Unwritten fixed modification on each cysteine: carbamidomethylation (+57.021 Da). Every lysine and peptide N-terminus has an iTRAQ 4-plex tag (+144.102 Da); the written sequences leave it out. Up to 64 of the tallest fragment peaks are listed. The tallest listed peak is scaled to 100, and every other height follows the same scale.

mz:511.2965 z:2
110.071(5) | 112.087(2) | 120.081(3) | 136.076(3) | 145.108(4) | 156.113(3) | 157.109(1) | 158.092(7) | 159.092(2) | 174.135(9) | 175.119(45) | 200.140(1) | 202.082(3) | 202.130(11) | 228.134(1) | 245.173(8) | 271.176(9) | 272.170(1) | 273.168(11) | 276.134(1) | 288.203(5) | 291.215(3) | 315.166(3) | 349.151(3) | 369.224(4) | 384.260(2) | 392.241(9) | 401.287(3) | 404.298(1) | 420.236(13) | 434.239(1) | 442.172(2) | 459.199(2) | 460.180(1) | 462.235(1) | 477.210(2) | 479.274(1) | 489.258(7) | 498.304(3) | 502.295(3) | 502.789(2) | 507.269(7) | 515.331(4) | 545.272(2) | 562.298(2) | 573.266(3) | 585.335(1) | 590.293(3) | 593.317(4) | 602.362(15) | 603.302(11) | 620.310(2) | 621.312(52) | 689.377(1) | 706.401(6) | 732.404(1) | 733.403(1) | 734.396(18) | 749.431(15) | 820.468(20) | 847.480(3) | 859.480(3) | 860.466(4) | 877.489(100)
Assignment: GAFSNILR
Match confidence: 99%
Alternatives: -
Mods: only the fixed ones; Precursor mass error: -5.2 ppm; Explained intensity: 68%; Bonds covered: 7 of 7; Measured neutral mass: 1020.578 Da; Stretches of unproven order: none
Assignments:
| m/z | ion |
|---|---|
| 621.312 | b5 |
| 175.119 | y1 |
| 820.468 | y7 |
| 734.396 | b6 |
| 602.362 | y5 |
| 749.431 | y6 |
| 420.236 | b3 |
| 202.130 | b1 |
| 273.168 | b2 |
| 603.302 | b5-H2O |
| 392.241 | a3 |
| 271.176 | y2-NH3 |
| 174.135 | a1 |
| 245.173 | a2 |
| 158.092 | y1-NH3 |
| 507.269 | b4 |
| 489.258 | b4-H2O |
| 706.401 | a6 |
| 288.203 | y2 |
| 593.317 | a5 |
| 515.331 | y4 |
| 145.108 | whole tag |
| 120.081 | immonium F |
| 498.304 | y4-NH3 |
| 202.082 | int(SN) |
| 847.480 | b7 |
| 315.166 | int(SNI) |
| 502.295 | precursor-H2O^2 |
| 401.287 | y3 |
| 349.151 | int(FSN) |
| 502.789 | precursor-NH3^2 |
| 384.260 | y3-NH3 |
| 112.087 | immonium R-NH3 |
| 157.109 | y1-H2O |
| 462.235 | int(FSNI) |
| 479.274 | a4 |
| 585.335 | y5-NH3 |
| 200.140 | int(NI-CO) |
| 228.134 | int(NI) |
| 732.404 | y6-NH3 |

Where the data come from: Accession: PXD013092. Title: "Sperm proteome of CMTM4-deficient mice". The biological source of the sample is Mus musculus. Proteolytic enzyme: trypsin. Measurements were performed with Q Exactive as the instrument.